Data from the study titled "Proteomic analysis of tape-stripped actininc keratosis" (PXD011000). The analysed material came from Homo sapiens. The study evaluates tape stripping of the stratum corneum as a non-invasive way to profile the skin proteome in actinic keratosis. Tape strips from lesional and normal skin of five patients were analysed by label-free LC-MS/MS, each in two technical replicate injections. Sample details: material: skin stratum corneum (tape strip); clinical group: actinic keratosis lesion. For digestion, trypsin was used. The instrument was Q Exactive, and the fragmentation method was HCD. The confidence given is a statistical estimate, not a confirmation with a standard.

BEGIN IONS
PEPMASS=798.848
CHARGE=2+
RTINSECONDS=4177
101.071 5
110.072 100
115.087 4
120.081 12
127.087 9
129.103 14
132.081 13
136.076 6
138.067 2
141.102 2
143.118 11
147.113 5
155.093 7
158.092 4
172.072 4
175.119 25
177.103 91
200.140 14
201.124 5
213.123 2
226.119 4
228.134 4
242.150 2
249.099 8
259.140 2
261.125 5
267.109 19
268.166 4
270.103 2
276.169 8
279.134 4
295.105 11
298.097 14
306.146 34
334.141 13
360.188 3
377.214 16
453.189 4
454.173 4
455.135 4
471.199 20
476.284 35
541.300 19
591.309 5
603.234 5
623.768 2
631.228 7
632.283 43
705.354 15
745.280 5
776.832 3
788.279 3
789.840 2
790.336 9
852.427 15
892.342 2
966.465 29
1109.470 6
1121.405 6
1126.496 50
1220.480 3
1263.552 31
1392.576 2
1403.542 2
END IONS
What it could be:
1) [Carbamidomethyl]-FEHC[Carbamidomethyl]NFNDVTTR | 0.65
2) FE[Carbamidomethyl]HC[Carbamidomethyl]NFNDVTTR | 0.10
3) something else | 0.25
The fragments leave the site open.
Fragment ions under the best match:
imm(H) 110.072
imm(F) 120.081
y1-17 158.092
y1 175.119
a1 177.103
internal-VT 201.124
internal-EH-18 249.099
y2-17 259.140
internal-EH 267.109
internal-HC[Carbamidomethyl]-28 270.103
y2 276.169
internal-HC[Carbamidomethyl] 298.097
a2 306.146
b2 334.141
y3-17 360.188
y3 377.214
b3-18 453.189
b3 471.199
y4 476.284
y5 591.309
a4 603.234
y10-17^2 623.768
b4 631.228
y10^2 632.283
y6 705.354
b5 745.280
precursor-18^2 789.840
precursor-17^2 790.336
y7 852.427
b6 892.342
y8 966.465
y9-17 1109.470
b8 1121.405
y9 1126.496
b9 1220.480
y10 1263.552